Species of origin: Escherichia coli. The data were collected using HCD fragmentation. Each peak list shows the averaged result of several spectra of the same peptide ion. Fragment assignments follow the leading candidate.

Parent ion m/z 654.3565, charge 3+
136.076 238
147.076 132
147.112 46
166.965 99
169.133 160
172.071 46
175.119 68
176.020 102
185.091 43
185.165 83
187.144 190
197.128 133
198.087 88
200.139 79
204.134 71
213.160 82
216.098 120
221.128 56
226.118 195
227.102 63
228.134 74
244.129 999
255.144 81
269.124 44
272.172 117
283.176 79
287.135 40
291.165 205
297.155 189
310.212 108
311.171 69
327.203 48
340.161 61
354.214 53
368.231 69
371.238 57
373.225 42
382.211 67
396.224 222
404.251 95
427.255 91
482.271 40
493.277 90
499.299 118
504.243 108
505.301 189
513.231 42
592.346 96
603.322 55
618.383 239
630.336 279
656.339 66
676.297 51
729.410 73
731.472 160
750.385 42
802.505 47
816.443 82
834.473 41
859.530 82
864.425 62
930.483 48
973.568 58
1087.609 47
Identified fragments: y1 147.112, b3-H2O 198.087, y2 204.134, b3 216.098, y3 291.165, b4-H2O 311.171, b5-H2O 382.211, y4 404.251, y5 505.301, y12-H2O²⁺ 592.346, y6 618.383, y7 731.472, y8 802.505, y9 859.530, y10 973.568
Best match: GGTLAGTTTLN[Deamidated]NGAILTLSGK (0.65); alternatively GGTLAGTTTLNN[Deamidated]GAILTLSGK (0.35)
The peaks do not settle the modification site.
Protein's organism: Escherichia coli